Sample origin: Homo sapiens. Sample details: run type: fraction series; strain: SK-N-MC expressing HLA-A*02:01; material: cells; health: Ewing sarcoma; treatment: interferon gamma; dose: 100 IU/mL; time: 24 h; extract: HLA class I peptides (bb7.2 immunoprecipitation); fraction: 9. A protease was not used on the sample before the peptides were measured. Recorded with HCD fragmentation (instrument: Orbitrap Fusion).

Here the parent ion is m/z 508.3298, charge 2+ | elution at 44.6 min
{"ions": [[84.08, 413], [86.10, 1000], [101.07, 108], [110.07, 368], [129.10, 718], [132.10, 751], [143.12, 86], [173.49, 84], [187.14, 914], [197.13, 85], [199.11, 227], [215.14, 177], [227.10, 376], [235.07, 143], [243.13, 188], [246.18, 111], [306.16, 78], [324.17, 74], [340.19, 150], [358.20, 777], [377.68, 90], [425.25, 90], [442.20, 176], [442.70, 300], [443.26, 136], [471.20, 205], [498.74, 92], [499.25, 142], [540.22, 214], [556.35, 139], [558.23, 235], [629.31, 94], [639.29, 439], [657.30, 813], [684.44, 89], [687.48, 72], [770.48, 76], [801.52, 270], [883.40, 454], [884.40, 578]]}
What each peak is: 84.08 (Imm-K-NH3), 86.10 (Imm-L/I), 187.14 (a2), 197.13 (b2-H2O), 215.14 (b2), 246.18 (y2), 443.26 (internal LNSK), 687.48 (y6), 770.48 (b7), 801.52 (y7)
Possible peptides:
#1 TLNSKLLKV - likely
#2 TINSIKKVL - unlikely
More than one sequence is compatible with the scan.
Precursor neutral mass: 1014.645 Da
Probable second peptide in the scan: SM[Oxidation]VHSVPEL (2+), giving 132.10 (y1), 235.07 (b2), 358.20 (y3), 471.20 (b4), 558.23 (b5), 657.30 (b6), 883.40 (b8)